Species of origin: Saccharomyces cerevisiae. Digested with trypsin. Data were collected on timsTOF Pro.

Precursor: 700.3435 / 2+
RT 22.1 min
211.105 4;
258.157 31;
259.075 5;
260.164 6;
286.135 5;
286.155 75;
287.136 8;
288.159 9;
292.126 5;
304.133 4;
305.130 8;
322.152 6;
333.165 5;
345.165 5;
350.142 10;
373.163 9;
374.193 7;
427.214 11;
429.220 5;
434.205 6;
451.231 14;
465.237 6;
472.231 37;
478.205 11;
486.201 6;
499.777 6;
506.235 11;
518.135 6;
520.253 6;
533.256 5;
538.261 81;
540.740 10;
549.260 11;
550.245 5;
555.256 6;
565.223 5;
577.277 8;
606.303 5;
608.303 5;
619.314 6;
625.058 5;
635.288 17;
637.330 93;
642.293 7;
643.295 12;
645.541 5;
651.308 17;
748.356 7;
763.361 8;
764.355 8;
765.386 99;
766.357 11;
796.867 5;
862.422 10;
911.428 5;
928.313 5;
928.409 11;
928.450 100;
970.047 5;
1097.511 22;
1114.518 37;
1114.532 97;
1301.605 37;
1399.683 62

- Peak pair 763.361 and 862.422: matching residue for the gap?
  The match is valine (V): gap 99.061, residue mass 99.068.

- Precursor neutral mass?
  Multiplying (m/z − 1.00728) by 2 gives a neutral mass of 1398.672 Da.

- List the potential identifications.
  VWWYQVSFER
Confidence: confident
Alternatives: n/a

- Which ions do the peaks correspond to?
  - 258.157: a2
- 286.155: b2
- 287.136: y2-NH3
- 292.126: internal YQ
- 373.163: internal WW
- 374.193: y6-H2O++
- 434.205: y3-NH3
- 451.231: y3
- 472.231: b3
- 478.205: internal WYQ
- 520.253: y4-H2O
- 538.261: y4
- 549.260: y8-NH3++
- 577.277: internal WYQV
- 619.314: y5-H2O
- 637.330: y5
- 642.293: y9-NH3++
- 748.356: y6-NH3
- 763.361: b5
- 765.386: y6
- 862.422: b6
- 911.428: y7-NH3
- 928.450: y7
- 1097.511: y8-NH3
- 1114.532: y8
- 1399.683: prec

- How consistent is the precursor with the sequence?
  Against the calculated m/z of 700.3433, the error is +0.3 ppm.

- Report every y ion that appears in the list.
  y3, y4, y5, y6, y7 and y8.

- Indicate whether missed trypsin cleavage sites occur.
  There are none.

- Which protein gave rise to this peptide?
  Alpha-mannosidase (AMS1, P22855), residues 56 to 65.